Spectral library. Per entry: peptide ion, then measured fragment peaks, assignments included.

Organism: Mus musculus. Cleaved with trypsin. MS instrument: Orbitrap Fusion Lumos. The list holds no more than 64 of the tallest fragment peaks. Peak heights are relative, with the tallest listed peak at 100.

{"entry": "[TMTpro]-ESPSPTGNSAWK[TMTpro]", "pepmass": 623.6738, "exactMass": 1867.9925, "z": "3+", "mass": [110.072,120.082,136.076,143.119,159.078,159.093,167.083,170.061,171.113,172.073,175.120,181.098,199.110,202.084,212.764,230.171,238.120,241.095,245.078,255.144,268.131,286.142,294.121,305.216,310.691,316.116,333.192,342.180,370.175,388.289,401.555,406.265,434.258,439.199,450.325,451.321,493.300,503.282,513.328,521.290,533.321,545.268,556.343,596.847,614.386,637.401,637.525,660.299,677.379,687.367,704.377,705.377,708.441,731.331,761.456,795.481,828.397,832.503,859.459,903.478,960.495,966.537,1090.598,1438.752], "rel": [9,5,5,4,7,29,4,4,20,4,7,7,11,5,4,19,9,7,10,3,4,6,3,10,9,14,3,4,6,7,3,6,28,4,4,88,6,9,3,47,5,6,5,8,22,56,5,4,27,27,4,100,14,4,15,6,5,5,4,9,3,5,5,3], "ann": ["","","","","internal-TG","immonium W","","","internal-PT-CO","internal-GN","","internal-PT-H2O","internal-PT","internal-NS","","","","","","","internal-SPT-H2O","internal-SPT","","whole tag","y(2)-NH3++","","","","internal-PTGN","","","a(1)","b(1)","","","y(1)","a(2)","b(2)-H2O","","b(2)","","","","","","y(2)","","","a(4)","b(4)-H2O","","b(4)","y(3)","","","","","","","b(6)","b(7)","y(6)","",""]}
Confidence: near certain

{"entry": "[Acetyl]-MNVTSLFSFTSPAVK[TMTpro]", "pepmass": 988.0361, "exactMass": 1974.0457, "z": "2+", "mass": [102.056,113.061,120.081,136.076,146.064,147.102,149.082,158.094,169.099,169.135,173.129,174.059,175.120,186.124,191.119,197.130,201.088,201.125,203.127,214.120,219.115,219.150,230.171,256.133,258.146,282.184,284.164,288.103,288.139,293.117,297.156,305.217,359.176,369.226,387.171,394.161,432.222,451.323,470.214,488.214,489.316,528.281,539.228,545.307,550.395,557.241,621.427,670.328,718.481,724.406,741.427,793.432,805.509,808.521,856.456,857.449,906.552,1003.522,1053.623,1072.470,1116.603,1140.666,1245.656,1464.744], "rel": [8,10,45,22,8,27,8,4,4,8,16,15,20,6,8,9,7,12,6,4,9,4,14,6,12,4,4,58,6,6,8,9,32,13,64,5,10,44,11,21,4,5,31,7,16,17,4,13,60,6,100,4,14,6,14,5,16,19,6,7,8,7,4,4], "ann": ["","","immonium F","","a(1)","","","","internal-PA","","internal-VT-CO","b(1)","","internal-NV-CO","","","","internal-VT","","internal-NV","","","","internal-SPA","","","","b(2)","","","","whole tag","a(3)","","b(3)","","","y(1)","b(4)-H2O","b(4)","","","","","y(2)","b(5)-H2O","y(3)","b(6)-H2O","y(4)","","","","y(5)","","","","y(6)","","y(7)","","","y(8)","",""]}
Confidence: near certain

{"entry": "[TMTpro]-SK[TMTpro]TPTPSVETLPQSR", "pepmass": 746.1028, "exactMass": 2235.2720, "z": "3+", "mass": [101.071,110.072,110.115,118.703,175.120,226.120,230.173,305.217,323.227,388.293,398.789,449.302,451.323,463.303,470.237,487.265,523.223,540.344,548.360,562.357,654.394,691.385,701.398,728.406,729.378,768.447,769.487,771.479,830.442,1016.543,1019.073,1038.090,1040.582,1041.098,1041.583,1042.067,1113.590,1311.690,1312.717,1336.741,1412.746,1926.041], "rel": [15,15,13,14,37,18,55,50,25,22,18,19,21,28,45,74,15,16,39,30,22,18,62,22,15,25,15,26,32,35,20,28,49,93,98,32,100,99,48,21,33,27], "ann": ["immonium Q","","","","y(1)","internal-PQ","","whole tag","","","","","","b(3)++","y(4)-NH3","y(4)","","","","b(5)++","b(7)++","","y(6)","","","b(9)++","","","y(7)","y(9)","","","","","","","y(10)","y(12)","","","y(13)",""]}
Confidence: near certain